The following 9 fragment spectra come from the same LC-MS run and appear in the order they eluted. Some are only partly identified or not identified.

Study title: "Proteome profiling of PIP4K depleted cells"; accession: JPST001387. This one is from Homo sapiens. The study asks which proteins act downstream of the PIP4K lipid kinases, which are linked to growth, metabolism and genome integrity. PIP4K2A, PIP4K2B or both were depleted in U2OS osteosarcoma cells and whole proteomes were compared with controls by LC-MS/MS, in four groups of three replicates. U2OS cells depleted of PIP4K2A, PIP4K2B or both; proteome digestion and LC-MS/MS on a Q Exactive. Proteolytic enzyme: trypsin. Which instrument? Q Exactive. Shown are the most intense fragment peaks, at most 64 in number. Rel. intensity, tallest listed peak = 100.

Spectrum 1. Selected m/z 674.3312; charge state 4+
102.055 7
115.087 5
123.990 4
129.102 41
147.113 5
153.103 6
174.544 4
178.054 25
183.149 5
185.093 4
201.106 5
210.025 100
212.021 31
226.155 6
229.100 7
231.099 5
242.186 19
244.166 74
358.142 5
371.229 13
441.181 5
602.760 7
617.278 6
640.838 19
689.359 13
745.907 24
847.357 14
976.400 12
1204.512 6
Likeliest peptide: IKEPIKEPSEEPLPMETEEEDPK (0.90)
Molecular formula: C117H188N26O44S; Precursor mass error: -1.4 ppm; Bonds covered: 10 of 22; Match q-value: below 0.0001; Measured neutral mass: 2693.296 Da
Annotated peaks:
102.06 → immonium E
129.10 → y1-18
147.11 → y1
185.09 → internal-PS
201.11 → internal-PM-28
226.16 → y2-18
229.10 → internal-PM
231.10 → internal-ET
242.19 → b2
244.17 → y2
358.14 → internal-PME
371.23 → b3
602.76 → y10(2+)
617.28 → y5
640.84 → b11(2+)
689.36 → b12(2+)
745.91 → b13(2+)
847.36 → y7
976.40 → y8
1204.51 → y10

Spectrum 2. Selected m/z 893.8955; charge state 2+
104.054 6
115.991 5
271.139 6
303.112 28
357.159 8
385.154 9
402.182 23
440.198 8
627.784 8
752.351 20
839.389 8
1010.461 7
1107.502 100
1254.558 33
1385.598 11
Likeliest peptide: MNGVMFPGNSPSYTER (0.90)
Molecular formula: C76H115N21O25S2; Precursor mass error: -2.8 ppm; Bonds covered: 7 of 15; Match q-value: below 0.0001; Measured neutral mass: 1785.776 Da
Annotated peaks:
104.05 → immonium M
271.14 → internal-NGV
303.11 → b3
385.15 → b4-17
402.18 → b4
627.78 → y11(2+)
752.35 → y6
839.39 → y7
1010.46 → y9
1107.50 → y10
1254.56 → y11
1385.60 → y12

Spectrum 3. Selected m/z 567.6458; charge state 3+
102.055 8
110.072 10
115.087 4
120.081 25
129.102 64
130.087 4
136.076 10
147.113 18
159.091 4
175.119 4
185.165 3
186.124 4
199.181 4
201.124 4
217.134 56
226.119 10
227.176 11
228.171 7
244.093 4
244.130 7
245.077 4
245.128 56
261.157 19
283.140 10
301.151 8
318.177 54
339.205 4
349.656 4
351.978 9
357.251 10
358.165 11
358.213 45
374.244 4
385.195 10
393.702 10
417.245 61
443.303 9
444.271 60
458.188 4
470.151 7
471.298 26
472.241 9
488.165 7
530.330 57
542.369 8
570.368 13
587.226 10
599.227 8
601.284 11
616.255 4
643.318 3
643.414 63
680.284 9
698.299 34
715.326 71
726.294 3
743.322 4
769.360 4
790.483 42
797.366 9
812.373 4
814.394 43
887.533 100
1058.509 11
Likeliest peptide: VKEDENVPFLLVGNK (0.99)
Molecular formula: C77H125N19O24; Precursor mass error: +0.6 ppm; Bonds covered: 12 of 14; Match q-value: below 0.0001; Measured neutral mass: 1699.916 Da
Annotated peaks:
102.06 → immonium E
120.08 → immonium F
129.10 → y1-18
130.09 → y1-17
147.11 → y1
199.18 → internal-LL-28
217.13 → internal-PF-28
227.18 → internal-LL
228.17 → b2
244.09 → internal-EN
244.13 → y2-17
245.08 → internal-ED
245.13 → internal-PF
261.16 → y2
318.18 → y3
339.21 → b3-18
349.66 → b6-17(2+)
358.17 → b6(2+)
358.21 → internal-PFL
374.24 → internal-FLL
417.25 → y4
444.27 → y8(2+)
458.19 → internal-DENV
471.30 → internal-PFLL
472.24 → b4
488.17 → internal-EDEN
530.33 → y5
570.37 → internal-PFLLV
601.28 → b5
643.41 → y6
698.30 → b6-17
715.33 → b6
790.48 → y7
797.37 → b7-17
814.39 → b7
887.53 → y8
1058.51 → b9

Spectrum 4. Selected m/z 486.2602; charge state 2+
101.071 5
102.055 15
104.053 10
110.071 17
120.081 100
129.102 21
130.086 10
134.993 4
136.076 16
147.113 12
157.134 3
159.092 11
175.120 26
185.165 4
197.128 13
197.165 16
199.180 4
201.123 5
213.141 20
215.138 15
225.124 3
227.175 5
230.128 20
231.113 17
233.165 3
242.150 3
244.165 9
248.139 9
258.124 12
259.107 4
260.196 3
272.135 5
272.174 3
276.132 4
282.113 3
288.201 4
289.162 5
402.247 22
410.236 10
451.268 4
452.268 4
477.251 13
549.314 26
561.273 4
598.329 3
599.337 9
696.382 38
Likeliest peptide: QFFFINR (0.99)
Molecular formula: C48H66N12O10; Precursor mass error: +3.5 ppm; Bonds covered: 5 of 6; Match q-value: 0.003; Measured neutral mass: 970.506 Da
Annotated peaks:
101.07 → a1
120.08 → immonium F
175.12 → y1
248.14 → a2
258.12 → b2-18
259.11 → b2-17
272.14 → y2-17
276.13 → b2
289.16 → y2
402.25 → y3
477.25 → p-18(2+)
549.31 → y4
696.38 → y5

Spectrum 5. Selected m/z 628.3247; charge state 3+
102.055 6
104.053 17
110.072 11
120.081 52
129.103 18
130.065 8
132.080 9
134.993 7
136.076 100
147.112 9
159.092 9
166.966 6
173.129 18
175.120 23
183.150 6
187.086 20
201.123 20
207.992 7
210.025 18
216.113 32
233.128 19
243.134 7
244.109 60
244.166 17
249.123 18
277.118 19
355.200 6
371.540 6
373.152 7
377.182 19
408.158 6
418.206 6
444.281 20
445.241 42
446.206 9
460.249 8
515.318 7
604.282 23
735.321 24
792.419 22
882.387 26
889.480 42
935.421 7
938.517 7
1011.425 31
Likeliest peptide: LSLEFPSGYPYNAPTVK (0.90)
Molecular formula: C89H131N19O26; Precursor mass error: +0.5 ppm; Bonds covered: 6 of 16; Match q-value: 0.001; Measured neutral mass: 1881.952 Da
Annotated peaks:
102.06 → immonium E
120.08 → immonium F
129.10 → y1-18
136.08 → immonium Y
147.11 → y1
173.13 → a2
201.12 → b2
444.28 → y4
445.24 → y8(2+)
446.21 → internal-PYNA
515.32 → y5
792.42 → y7
889.48 → y8

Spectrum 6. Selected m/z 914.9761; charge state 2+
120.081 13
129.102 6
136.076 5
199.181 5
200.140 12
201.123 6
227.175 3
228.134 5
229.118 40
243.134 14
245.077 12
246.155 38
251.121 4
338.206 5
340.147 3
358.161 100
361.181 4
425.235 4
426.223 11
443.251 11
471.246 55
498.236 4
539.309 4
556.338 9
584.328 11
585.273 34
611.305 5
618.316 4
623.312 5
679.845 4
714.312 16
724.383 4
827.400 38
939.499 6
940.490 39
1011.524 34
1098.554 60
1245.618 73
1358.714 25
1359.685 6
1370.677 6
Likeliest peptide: DLLELETSM(ox)KDLHIR (0.50); or DLELLETSM(ox)KDLHIR (0.10)
These differ by one swap of neighbours.
Measured neutral mass: 1827.938 Da
Annotated peaks, taking the likeliest candidate:
201.12 → a2
229.12 → b2
443.25 → a4
471.25 → b4
584.33 → b5
623.31 → y10(2+)
679.85 → y11(2+)
1098.55 → y9-18
1245.62 → y10
1358.71 → y11

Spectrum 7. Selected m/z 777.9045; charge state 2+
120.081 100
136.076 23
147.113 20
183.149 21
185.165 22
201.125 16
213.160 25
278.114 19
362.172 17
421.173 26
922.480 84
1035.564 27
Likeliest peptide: GTFDVIGLYEEAIK (0.90)
Molecular formula: C72H111N15O23; Precursor mass error: -2.1 ppm; Bonds covered: 4 of 13; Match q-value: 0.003; Measured neutral mass: 1553.794 Da
Annotated peaks:
120.08 → immonium F
136.08 → immonium Y
147.11 → y1
185.17 → internal-VI-28
213.16 → internal-VI
362.17 → internal-FDV
421.17 → b4
922.48 → y8
1035.56 → y9

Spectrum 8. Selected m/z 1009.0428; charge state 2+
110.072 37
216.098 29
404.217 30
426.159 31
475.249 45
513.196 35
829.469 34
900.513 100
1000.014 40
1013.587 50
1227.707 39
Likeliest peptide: QSSSASLETLLALLQAEGAK (0.90)
Molecular formula: C86H149N23O32; Precursor mass error: -1.4 ppm; Bonds covered: 7 of 19; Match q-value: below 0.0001; Measured neutral mass: 2016.071 Da
Annotated peaks:
216.10 → b2
404.22 → y4
475.25 → y5
829.47 → y8
900.51 → y9
1000.01 → p-18(2+)
1013.59 → y10
1227.71 → y12

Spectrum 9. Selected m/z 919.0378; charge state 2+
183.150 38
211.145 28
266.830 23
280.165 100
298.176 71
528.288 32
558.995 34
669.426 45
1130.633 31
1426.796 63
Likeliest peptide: LSPLPSLMVVMPLAQIK (0.60)
Measured neutral mass: 1836.061 Da
Annotated peaks:
183.15 → internal-PL-28
211.15 → internal-PL
280.17 → b3-18
298.18 → b3
528.29 → internal-PSLMV
669.43 → y6
1426.80 → y13